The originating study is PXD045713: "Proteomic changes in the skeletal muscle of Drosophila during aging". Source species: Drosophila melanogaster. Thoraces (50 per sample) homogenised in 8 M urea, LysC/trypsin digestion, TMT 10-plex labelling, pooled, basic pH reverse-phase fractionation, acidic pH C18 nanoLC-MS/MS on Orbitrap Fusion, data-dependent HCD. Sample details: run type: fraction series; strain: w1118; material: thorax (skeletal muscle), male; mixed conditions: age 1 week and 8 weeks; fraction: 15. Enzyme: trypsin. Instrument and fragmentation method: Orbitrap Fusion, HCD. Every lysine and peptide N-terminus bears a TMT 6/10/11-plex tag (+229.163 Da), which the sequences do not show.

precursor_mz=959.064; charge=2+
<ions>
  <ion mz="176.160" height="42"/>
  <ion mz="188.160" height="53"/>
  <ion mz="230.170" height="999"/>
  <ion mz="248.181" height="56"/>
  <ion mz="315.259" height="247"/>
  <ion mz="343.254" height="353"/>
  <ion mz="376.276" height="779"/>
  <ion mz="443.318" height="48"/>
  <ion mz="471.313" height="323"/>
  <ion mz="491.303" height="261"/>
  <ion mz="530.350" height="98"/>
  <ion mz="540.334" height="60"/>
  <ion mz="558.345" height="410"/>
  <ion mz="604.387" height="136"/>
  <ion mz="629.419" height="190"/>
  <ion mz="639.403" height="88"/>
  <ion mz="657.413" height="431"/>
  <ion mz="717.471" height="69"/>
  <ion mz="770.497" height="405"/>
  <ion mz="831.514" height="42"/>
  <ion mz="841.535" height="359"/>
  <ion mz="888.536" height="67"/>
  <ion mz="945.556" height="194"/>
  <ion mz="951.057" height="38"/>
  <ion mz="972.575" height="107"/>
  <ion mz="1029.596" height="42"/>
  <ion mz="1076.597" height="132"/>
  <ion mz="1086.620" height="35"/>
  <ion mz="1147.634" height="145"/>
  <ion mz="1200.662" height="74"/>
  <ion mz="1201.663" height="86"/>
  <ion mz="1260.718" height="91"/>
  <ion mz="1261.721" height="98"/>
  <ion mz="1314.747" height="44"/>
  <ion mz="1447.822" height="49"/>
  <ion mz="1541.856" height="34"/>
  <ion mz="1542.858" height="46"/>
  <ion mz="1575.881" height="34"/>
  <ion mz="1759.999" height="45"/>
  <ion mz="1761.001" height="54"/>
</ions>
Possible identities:
1. IQSVLAMGGNLIDK | firm
Modified residues: only the fixed ones
Theoretical neutral mass: 1916.1171 Da
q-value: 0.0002
Protein match: Spectrin alpha chain (alpha-Spec, P13395)
Species: Drosophila melanogaster
Fragment annotation: y1 376.276, y2 491.303, y3 604.387, y4 717.471, y5 831.514, y6 888.536, y7 945.556, y8 1076.597, y9 1147.634, y10 1260.718, b1 343.254, b2 471.313, b3 558.345, b4 657.413, b5 770.497, b6 841.535, b7 972.575, b8 1029.596, b9 1086.620, b10 1200.662, b13 1541.856, b3-H2O 540.334, b4-H2O 639.403, a1 315.259, a2 443.318, a3 530.350, a4 629.419, tag ion 230.170, b10 iso1 1201.663, y10 iso1 1261.721, b13 iso1 1542.858